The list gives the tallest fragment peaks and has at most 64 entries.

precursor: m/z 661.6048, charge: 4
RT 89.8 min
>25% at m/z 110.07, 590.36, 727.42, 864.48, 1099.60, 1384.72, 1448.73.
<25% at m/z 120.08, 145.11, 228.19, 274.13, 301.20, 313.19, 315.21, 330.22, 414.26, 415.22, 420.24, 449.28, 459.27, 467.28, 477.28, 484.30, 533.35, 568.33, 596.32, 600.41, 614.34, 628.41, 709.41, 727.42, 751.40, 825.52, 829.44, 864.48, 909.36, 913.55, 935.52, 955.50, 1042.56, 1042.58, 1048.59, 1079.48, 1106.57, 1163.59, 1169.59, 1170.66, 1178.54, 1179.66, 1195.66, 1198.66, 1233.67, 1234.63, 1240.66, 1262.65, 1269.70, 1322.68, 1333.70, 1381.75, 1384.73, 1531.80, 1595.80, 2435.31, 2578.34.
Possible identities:
* [iTRAQ4plex]-AGM[Oxidation]K[iTRAQ4plex]PTSEGVADFLAHHGK[iTRAQ4plex]EL, 0.99
Modified residues: an iTRAQ 4-plex tag on the N-terminus, oxidation on M3, an iTRAQ 4-plex tag on K4 and an iTRAQ 4-plex tag on K19
Chemical formula: C108[13C]9H187N30[15N]3O34S
Mass error: +1.9 ppm
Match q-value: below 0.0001
Fragment ions: 110.07 = imm. H, 120.08 = imm. F, 145.11 = cleaved tag, 459.27 = y7-18^2, 533.35 = y3, 590.36 = y4, 596.32 = internal HGK[iTRAQ4plex]E, 628.41 = b4-64, 709.41 = y5-18, 727.42 = y5, 864.48 = y6, 935.52 = y7, 1042.58 = b8-64, 1048.59 = y8, 1099.60 = b9-64, 1106.57 = b8, 1163.59 = b9, 1195.66 = y9, 1198.66 = b10-64, 1262.65 = b10, 1269.70 = b11-64, 1333.70 = b11, 1381.75 = y11, 1384.73 = b12-64, 1448.73 = b12, 1531.80 = b13-64, 1595.80 = b13

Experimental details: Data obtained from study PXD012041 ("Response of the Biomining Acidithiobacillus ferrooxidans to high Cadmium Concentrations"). The biological material was derived from Acidithiobacillus ferrooxidans ATCC 53993. Cells washed, sonicated; proteins precipitated, reduced (TCEP), alkylated (MMTS), trypsin-digested, iTRAQ 4-plex labelled (114 control, 115 adapted 100 mM CdSO4, 116 75 mM CdSO4 shock), pooled; nanoLC C18 250 min gradient, TripleTOF 5600 IDA. The sample: strain: ATCC 53993; material: cells; itraq mix: control (114), adapted to 100 mM CdSO4 (115), 60 min shock in 75 mM CdSO4 (116). Protease used: trypsin. Mass spectrometer: TripleTOF 5600.